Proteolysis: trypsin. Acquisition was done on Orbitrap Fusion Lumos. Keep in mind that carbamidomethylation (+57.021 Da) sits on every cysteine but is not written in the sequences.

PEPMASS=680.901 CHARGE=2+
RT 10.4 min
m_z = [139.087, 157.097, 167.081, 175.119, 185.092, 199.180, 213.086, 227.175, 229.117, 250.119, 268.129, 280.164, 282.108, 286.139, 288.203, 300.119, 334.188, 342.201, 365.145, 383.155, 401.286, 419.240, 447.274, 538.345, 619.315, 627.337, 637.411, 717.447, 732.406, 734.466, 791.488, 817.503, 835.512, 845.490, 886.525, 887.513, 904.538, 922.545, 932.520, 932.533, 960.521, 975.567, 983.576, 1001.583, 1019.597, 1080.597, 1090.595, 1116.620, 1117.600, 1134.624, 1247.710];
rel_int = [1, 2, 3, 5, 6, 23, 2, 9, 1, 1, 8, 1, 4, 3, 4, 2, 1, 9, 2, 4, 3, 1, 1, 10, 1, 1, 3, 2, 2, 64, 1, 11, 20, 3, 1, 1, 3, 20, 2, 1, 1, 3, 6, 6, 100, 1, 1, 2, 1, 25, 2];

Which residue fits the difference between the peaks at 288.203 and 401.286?
The residue mass of leucine or isoleucine (L/I) is 113.084, which matches the gap of 113.083.

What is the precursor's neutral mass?
First m/z − 1.00728, then × 2: 1359.787 Da.

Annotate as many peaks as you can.
- 175.119: y1
- 288.203: y2
- 401.286: y3
- 538.345: y4
- 637.411: y5
- 734.466: y6
- 835.512: y7
- 922.545: y8
- 1019.597: y9
- 1134.624: y10
- 1247.710: y11
- 227.175: b2
- 342.201: b3
- 627.337: b6
- 960.521: b9
- 717.447: y6-17
- 817.503: y7-18
- 904.538: y8-18
- 1001.583: y9-18
- 1116.620: y10-18
- 1117.600: y10-17
- 199.180: a2
- 932.520: a9
- 157.097: int(PS-28)
- 167.081: int(PS-18)
- 185.092: int(PS)
- 213.086: int(DP)
- 229.117: int(LD)
- 268.129: int(PST-18)
- 282.108: int(DPS-18)
- 286.139: int(PST)
- 300.119: int(DPS)
- 334.188: int(PVH)
- 447.274: int(PVHI)
- 619.315: int(PSTPVH)

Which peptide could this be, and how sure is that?
LLDPSTPVHILR
How sure: almost certain
Runners-up: n/a

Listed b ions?
b2, b3, b6 and b9.

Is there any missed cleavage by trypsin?
No site was missed.

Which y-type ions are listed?
y1, y2, y3, y4, y5, y6, y7, y8, y9, y10 and y11.

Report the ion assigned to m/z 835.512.
m/z 835.512 = y7; the last 7 residues (TPVHILR), charge 1+.